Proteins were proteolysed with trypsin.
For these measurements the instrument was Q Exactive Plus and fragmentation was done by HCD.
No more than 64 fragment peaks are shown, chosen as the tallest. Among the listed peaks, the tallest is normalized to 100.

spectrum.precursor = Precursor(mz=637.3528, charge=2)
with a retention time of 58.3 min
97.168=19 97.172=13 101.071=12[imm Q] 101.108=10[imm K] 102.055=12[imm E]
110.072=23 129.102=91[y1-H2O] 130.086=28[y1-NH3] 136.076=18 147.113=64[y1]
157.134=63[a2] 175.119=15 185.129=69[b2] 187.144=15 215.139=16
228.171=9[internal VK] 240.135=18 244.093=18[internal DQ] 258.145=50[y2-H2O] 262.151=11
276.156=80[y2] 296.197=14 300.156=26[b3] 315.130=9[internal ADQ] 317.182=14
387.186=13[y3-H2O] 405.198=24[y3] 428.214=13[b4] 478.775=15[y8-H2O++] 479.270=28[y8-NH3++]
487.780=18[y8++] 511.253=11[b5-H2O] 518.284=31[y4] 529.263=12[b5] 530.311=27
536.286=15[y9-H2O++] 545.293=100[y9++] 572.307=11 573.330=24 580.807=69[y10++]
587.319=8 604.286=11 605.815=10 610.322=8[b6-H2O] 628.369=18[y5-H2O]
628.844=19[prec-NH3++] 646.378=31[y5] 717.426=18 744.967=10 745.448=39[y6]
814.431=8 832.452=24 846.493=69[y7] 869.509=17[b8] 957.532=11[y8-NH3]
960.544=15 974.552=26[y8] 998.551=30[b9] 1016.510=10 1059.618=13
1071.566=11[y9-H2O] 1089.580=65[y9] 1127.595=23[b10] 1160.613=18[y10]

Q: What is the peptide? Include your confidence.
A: LADQTVKIEEK
Probability: 0.99
Competing matches: none

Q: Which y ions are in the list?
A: y1, y2, y3, y4, y5, y6, y7, y8, y9 and y10.

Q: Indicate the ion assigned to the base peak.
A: The peak at m/z 545.293 is assigned to y9++, which represents the last 9 residues (DQTVKIEEK), charge 2+.

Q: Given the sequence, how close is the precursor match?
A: With a calculated m/z of 637.3535, the error comes to -1.2 ppm.

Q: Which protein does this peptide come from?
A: Dynein heavy chain, cytoplasmic (Dhc64C, P37276), residues 3249 to 3259.